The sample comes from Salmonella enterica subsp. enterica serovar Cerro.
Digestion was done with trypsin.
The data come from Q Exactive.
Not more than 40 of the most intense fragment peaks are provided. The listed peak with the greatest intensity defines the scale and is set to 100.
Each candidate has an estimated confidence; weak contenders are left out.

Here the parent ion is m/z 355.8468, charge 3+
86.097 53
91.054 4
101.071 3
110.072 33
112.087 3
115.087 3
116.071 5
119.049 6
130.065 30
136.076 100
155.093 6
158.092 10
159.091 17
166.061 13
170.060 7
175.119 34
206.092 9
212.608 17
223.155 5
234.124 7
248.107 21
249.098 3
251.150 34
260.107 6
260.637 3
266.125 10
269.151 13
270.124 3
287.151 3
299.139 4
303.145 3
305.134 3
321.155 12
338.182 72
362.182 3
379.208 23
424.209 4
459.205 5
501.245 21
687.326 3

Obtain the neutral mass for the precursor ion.
1064.519 Da, which is the difference m/z − 1.00728 multiplied by 3.

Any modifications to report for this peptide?
The answer is no.

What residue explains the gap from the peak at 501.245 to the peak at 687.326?
Peak-to-peak difference 186.081; matches tryptophan (W), residue mass 186.079.

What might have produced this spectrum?
- IHQWYYR - firm

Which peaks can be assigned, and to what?
86.097 Imm-L/I; 101.071 Imm-Q; 110.072 Imm-H; 112.087 Imm-R-NH3; 136.076 Imm-Y; 158.092 y1-NH3+; 159.091 Imm-W; 175.119 y1+; 223.155 a2+; 251.150 b2+; 266.125 HQ internal; 321.155 y2-NH3+; 338.182 y2+; 362.182 b3-NH3+; 379.208 b3+; 501.245 y3+; 687.326 y4+

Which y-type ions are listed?
y1, y2, y3 and y4.

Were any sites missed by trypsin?
None were missed.